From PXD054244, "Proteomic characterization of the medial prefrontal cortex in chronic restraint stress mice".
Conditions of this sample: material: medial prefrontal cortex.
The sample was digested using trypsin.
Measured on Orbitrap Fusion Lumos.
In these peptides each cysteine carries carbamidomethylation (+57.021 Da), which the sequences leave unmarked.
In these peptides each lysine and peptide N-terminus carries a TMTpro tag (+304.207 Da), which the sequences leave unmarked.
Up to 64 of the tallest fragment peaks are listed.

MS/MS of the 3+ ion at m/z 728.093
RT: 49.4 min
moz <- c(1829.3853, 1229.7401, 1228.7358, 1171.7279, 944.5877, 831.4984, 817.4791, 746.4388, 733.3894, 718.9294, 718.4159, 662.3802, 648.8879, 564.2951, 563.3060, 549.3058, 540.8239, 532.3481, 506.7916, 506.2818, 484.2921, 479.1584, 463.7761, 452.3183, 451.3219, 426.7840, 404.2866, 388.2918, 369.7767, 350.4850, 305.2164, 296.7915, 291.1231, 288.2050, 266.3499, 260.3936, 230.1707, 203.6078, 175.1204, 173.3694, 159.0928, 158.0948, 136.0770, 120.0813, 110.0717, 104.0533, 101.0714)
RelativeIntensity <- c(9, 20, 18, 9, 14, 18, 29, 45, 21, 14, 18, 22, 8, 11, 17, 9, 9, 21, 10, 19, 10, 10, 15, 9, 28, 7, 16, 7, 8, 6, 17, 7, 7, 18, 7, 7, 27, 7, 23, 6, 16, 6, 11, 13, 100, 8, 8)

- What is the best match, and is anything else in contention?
  VQVDAHGNILLSTLEIR
Confidence: 0.99
Other contenders: none

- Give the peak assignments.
  101.0714 -> imm(Q), 110.0717 -> imm(H), 158.0948 -> y1-NH3, 175.1204 -> y1, 288.2050 -> y2, 305.2164 -> tag ion, 404.2866 -> b1, 506.2818 -> b7++, 532.3481 -> b2, 563.3060 -> b8++, 718.4159 -> y6, 746.4388 -> b4, 817.4791 -> b5, 831.4984 -> y7, 944.5877 -> y8, 1228.7358 -> y11, 1229.7401 -> y11 isotope

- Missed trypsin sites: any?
  None present.

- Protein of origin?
  Gamma-aminobutyric acid receptor subunit beta-1 (Gabrb1, P50571), residues 359 to 375.

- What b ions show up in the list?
  b1, b2, b4, b5, b7 and b8.